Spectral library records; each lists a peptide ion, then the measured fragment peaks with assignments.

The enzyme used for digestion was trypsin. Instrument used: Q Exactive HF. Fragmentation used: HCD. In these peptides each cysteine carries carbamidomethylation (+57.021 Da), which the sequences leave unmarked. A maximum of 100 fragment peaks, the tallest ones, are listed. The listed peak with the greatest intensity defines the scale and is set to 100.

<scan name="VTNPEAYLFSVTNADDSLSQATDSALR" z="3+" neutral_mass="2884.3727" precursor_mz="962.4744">
<productMz>201.087 201.123 204.086 211.144 214.118 216.098 227.102 228.099 229.081 235.107 246.109 256.092 274.101 285.155 288.202 297.156 298.138 315.166 353.145 359.239 374.206 412.183 428.179 446.273 447.270 449.751 461.205 466.233 530.259 546.290 558.220 561.300 562.288 590.282 601.302 612.295 618.326 631.784 662.348 691.373 693.343 721.356 727.929 733.384 742.366 772.386 775.362 789.378 812.473 812.975 828.409 843.442 844.422 861.448 866.126 869.499 871.422 872.148 872.437 878.430 888.440 889.458 905.023 930.469 931.452 936.465 948.474 955.538 978.517 1004.492 1012.571 1018.512 1035.517 1061.567 1070.082 1104.534 1105.531 1112.579 1120.597 1132.601 1139.627 1148.585 1157.615 1188.628 1191.601 1193.613 1202.138 1258.677 1261.569 1263.599 1264.619 1298.669 1307.203 1360.629 1378.644 1449.694 1563.723 1662.808 1663.789 2024.596</productMz>
<abundance>5 6 9 19 4 10 8 3 5 4 4 4 4 5 4 5 18 3 8 5 5 3 3 31 10 3 5 3 3 5 3 17 3 4 3 9 3 3 26 4 4 3 4 47 4 4 14 12 4 13 4 9 11 30 4 13 4 5 5 5 13 16 16 11 10 4 100 14 5 10 42 4 5 26 19 10 11 4 55 5 8 24 4 9 9 9 46 11 17 19 17 4 35 5 33 16 27 10 4 4</abundance>
<annotation>"internal-EA" "b2+" "" "" "" "internal-TN" "internal-PE" "" "" "internal-AY" "" "internal-DSA-H2O" "internal-DSA" "" "y2+" "b3-H2O+" "b3-NH3+" "b3+" "" "y3+" "" "internal-NPEA" "" "y4+" "" "" "internal-PEAY" "" "" "" "" "y5+" "" "" "" "b6+" "" "" "y6+" "" "" "internal-PEAYLF" "" "y7+" "" "" "b7+" "" "" "" "" "" "y8-NH3+" "y8+" "" "" "b8-NH3+" "" "" "" "b8+" "" "" "y9-H2O+" "y9-NH3+" "" "y9+" "" "" "" "" "" "b9+" "y10+" "" "b10-H2O+" "b10-H2O+ isotope" "" "" "" "" "y11+" "" "" "" "" "" "" "" "" "" "" "" "y13-H2O+" "y13+" "y14+" "y15+" "" "" ""</annotation>
</scan>
How sure: 90%

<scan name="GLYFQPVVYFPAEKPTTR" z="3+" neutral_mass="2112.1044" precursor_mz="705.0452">
<productMz>147.113 157.134 159.077 159.092 167.081 169.097 169.133 171.113 173.129 175.119 183.113 183.149 185.165 187.144 197.129 199.180 200.104 201.123 202.083 210.026 211.144 212.104 215.139 226.118 226.155 227.102 228.134 229.118 237.124 239.115 240.135 244.166 245.124 249.160 260.196 263.138 276.134 283.144 288.135 296.196 301.187 311.139 322.187 334.176 335.143 336.088 340.186 352.198 371.226 389.238 407.230 426.237 431.261 437.224 445.170 450.252 450.745 459.258 474.267 481.243 523.783 566.364 569.245 569.323 593.261 594.298 599.376 602.359 605.312 613.332 628.362 655.354 709.325 731.405 732.307 752.911 753.408 772.380 784.455 802.437 807.934 822.415 841.005 860.444 882.448 898.515 899.494 947.519 955.533 957.500 979.475 985.530 1013.056 1013.545 1046.560 1098.618 1209.635 1308.697 1309.655</productMz>
<abundance>16 6 4 16 3 4 30 8 4 27 5 6 4 6 35 17 3 14 4 4 5 6 7 4 3 6 7 7 8 3 4 6 3 6 4 5 15 64 4 28 8 33 4 24 4 5 14 5 4 4 8 6 5 4 5 24 5 9 16 6 7 8 13 6 5 18 40 9 6 7 6 5 17 6 39 20 20 6 7 15 17 14 21 6 7 6 100 7 7 22 7 7 20 8 40 14 48 22 11</abundance>
<annotation>"" "" "" "" "" "" "" "b2+" "" "y1+" "" "" "" "" "" "" "" "" "" "" "" "" "" "" "" "" "" "" "" "" "" "" "" "" "" "" "" "" "" "internal-PVV" "" "" "" "b3+" "" "" "" "" "" "" "" "internal-PAEK" "" "" "" "y8++" "" "internal-PVVY" "y4+" "b4+" "y9++" "" "" "" "" "" "" "y5+" "y10++" "" "" "" "" "y6+" "" "y13++" "y13++ isotope" "" "" "y7+" "y14-H2O++" "" "" "b15-NH3++" "" "" "y8+" "" "" "" "" "" "" "" "y9+" "" "y10+" "y11+" ""</annotation>
</scan>
How sure: 99%

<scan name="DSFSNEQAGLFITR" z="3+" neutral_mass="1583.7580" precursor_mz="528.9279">
<productMz>110.072 112.087 115.051 115.087 116.071 119.049 120.081 129.066 129.102 130.050 130.087 136.076 136.085 141.103 143.118 157.061 157.133 158.093 159.092 169.098 171.113 173.129 175.072 175.107 175.119 177.103 185.055 185.164 189.088 197.129 199.073 199.108 200.103 201.124 202.082 203.066 207.113 211.120 213.160 215.139 217.098 221.093 233.165 235.108 240.096 244.095 258.108 259.140 261.159 263.102 269.124 276.167 304.161 318.181 329.192 331.125 332.126 346.138 350.136 364.151 389.254 403.163 417.246 419.153 429.174 447.187 536.319 545.307 550.323 560.311 595.307 597.326 624.330 641.821 644.372 649.406 698.359 701.327 706.426 724.344 777.460 799.406 837.430 838.448 888.485 889.499 894.447 905.532 906.521</productMz>
<abundance>12 1 1 2 1 3 100 3 3 8 2 35 2 2 7 2 3 8 2 2 3 2 15 2 31 2 2 2 2 2 2 2 2 3 2 4 2 2 3 3 4 3 7 12 3 3 3 4 4 9 2 16 6 4 11 4 13 3 2 2 24 3 9 3 3 2 60 9 3 3 13 3 4 3 8 11 6 3 46 22 34 4 9 7 4 3 31 4 3</abundance>
<annotation>"" "R-NH3 immonium" "" "" "" "" "F immonium" "internal-AG" "" "" "" "" "" "" "internal-GL-CO" "" "" "y1-NH3+" "" "" "internal-GL" "" "a2+" "" "y1+" "" "b2-H2O+" "" "" "internal-IT-H2O" "" "" "internal-QA" "" "internal-SN" "b2+" "internal-SF-CO" "" "" "internal-IT" "internal-SF-H2O" "" "internal-LF-CO" "internal-SF" "internal-EQ-H2O" "internal-NE" "internal-EQ" "y2-NH3+" "internal-LF" "" "" "y2+" "" "internal-GLF" "" "internal-SNE" "b3-H2O+" "" "b3+" "" "y3+" "" "" "b4-H2O+" "" "" "y4+" "" "" "" "" "" "" "" "" "y5+" "" "" "y6+" "" "y7+" "" "" "" "y8-NH3+" "" "" "y8+" ""</annotation>
</scan>
How sure: 99%